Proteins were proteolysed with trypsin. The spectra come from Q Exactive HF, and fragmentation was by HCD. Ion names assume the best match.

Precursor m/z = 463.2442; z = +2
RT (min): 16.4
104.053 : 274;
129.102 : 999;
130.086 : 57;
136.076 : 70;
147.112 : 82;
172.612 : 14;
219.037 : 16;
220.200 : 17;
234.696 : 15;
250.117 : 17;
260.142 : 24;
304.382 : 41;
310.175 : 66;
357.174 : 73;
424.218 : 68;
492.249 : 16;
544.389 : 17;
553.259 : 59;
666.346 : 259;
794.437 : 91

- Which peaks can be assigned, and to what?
  104.053 [immonium M], 129.102 [y1-H2O], 130.086 [y1-NH3], 136.076 [immonium Y], 147.112 [y1], 260.142 [b2], 310.175 [y2], 357.174 [internal-IEN], 424.218 [y3], 553.259 [y4], 666.346 [y5], 794.437 [y6]

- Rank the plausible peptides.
  MKIENYK (99%)

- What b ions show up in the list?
  b2.

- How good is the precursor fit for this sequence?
  Error in ppm: 0.0 (calculated m/z 463.2442).